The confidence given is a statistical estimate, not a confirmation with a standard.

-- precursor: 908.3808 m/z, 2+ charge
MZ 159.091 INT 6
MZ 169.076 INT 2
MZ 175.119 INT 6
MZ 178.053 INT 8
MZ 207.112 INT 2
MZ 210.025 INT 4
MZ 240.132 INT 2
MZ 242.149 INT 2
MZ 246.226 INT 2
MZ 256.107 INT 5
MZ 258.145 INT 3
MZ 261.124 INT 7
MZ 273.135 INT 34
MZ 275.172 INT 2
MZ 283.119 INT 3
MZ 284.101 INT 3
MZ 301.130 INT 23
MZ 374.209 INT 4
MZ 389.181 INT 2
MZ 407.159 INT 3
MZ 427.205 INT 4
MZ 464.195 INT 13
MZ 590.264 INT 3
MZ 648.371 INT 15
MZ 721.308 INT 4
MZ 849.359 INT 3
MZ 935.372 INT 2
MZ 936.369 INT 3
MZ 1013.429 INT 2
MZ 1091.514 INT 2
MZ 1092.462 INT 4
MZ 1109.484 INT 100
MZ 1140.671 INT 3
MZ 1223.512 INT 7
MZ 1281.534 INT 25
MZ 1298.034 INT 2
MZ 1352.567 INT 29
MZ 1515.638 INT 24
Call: NWYAGDPYQMYHDR
Confidence: 0.99
Other contenders: -
Calculated monoisotopic mass: 1814.7471 Da; Intensity explained: 81%; Bond coverage: 9 of 13; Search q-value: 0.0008; Source protein: Large ribosomal subunit protein bL35m (Mrpl35, Q9CQL6); Residues: 170-183
Peaks accounted for: 159.091: imm. W, 175.119: y(1), 261.124: PY internal, 273.135: a(2), 283.119: b(2)-H2O, 284.101: b(2)-NH3, 301.130: b(2), 389.181: PYQ internal, 407.159: YAGD internal, 427.205: y(3), 464.195: b(3), 590.264: y(4), 721.308: y(5), 849.359: y(6), 1092.462: y(8)-NH3, 1109.484: y(8), 1281.534: y(10), 1352.567: y(11), 1515.638: y(12)

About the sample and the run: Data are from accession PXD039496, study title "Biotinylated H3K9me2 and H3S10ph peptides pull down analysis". Biological source: Mus musculus. The protease here was trypsin. The instrument used was Orbitrap Fusion Lumos. Where isotope peaks gave a fragment's charge, it was converted to its singly charged m/z.